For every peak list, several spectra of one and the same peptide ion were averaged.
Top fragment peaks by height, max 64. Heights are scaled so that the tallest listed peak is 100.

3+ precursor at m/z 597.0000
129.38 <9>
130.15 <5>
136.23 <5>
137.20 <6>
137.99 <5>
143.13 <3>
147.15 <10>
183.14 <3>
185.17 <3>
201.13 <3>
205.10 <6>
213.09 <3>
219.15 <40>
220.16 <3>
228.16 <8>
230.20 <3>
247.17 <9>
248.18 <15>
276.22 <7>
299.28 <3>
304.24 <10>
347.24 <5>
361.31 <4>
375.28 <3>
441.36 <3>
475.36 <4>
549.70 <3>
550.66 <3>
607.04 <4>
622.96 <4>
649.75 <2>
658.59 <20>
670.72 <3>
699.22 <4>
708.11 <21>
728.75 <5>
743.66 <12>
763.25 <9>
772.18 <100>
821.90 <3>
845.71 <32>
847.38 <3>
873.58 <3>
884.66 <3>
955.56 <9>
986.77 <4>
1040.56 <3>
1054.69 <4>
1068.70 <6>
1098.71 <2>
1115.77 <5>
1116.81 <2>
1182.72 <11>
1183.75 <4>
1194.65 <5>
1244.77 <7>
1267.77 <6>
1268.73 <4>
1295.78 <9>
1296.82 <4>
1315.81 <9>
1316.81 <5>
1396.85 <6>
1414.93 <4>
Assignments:
772.18  y14 2+
219.15  a2
845.71  y15 2+
708.11  y12 2+
658.59  y11 2+
248.18  y2
743.66  y13 2+
304.24  b3
147.15  y1
247.17  b2
763.25  y14-H2O 2+ or b14-NH3 2+
1315.81  y11
276.22  a3
1244.77  y10
1396.85  y12-H2O
1115.77  y9
347.24  a4
1316.81  y11 M+1
475.36  y4
1414.93  y12
622.96  y10 2+
986.77  y8
361.31  y3
1054.69  b10-H2O
821.90  b15 2+
375.28  b4
873.58  y7
1098.71  y9-NH3
1116.81  y9 M+1
Top hit: VFGAVAEELRELNLTK (prob. 99%)
Formula: C80H133N21O25
Calculated mass: 1787.9781 Da
Order not shown by the fragments: R10-L12

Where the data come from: The material is from Zea mays. Ion dissociation was performed by HCD. MS2 resolution: low (0.5 m/z tolerance).